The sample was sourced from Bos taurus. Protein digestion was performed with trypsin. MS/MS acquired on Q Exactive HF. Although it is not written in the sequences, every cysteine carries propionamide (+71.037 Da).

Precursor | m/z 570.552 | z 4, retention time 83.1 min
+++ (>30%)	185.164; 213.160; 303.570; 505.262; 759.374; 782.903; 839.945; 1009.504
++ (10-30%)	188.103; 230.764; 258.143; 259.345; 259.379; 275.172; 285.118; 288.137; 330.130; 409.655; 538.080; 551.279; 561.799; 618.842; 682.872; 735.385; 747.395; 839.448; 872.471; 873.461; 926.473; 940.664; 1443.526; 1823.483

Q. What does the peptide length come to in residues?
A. Residues: 19.

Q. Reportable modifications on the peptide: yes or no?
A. No, none.

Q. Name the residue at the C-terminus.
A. Lysine, i.e. K.

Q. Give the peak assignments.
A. {"y2 +QK": 275.17, "y4 +FE": 551.28, "y6 +HA": 759.37, "y7 +I": 872.47, "y8 +H": 1009.50, "y8^2": 505.26, "y9^2 +L": 561.80, "y11^2 +EL": 682.87, "y12^2 +E": 747.40, "y13^2 +A": 782.90, "y14^2 +L": 839.45, "y15^2 +C": 926.47, "b2 +LV": 213.16, "y2-NH3": 258.14, "a2": 185.16, "int CL": 288.14, "int AEE": 330.13, "y14^2+i": 839.95}

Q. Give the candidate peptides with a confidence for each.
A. LVNTCLAEELLHIHAFEQK, probability 0.99

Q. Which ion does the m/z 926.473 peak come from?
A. m/z 926.473, ion y15^2, the last 15 residues (CLAEELLHIHAFEQK), charge 2+.

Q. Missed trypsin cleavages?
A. There are none.

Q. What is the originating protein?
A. BolA-like protein 2 (BOLA2B, A0ABI0NYX0), residues 55 to 73.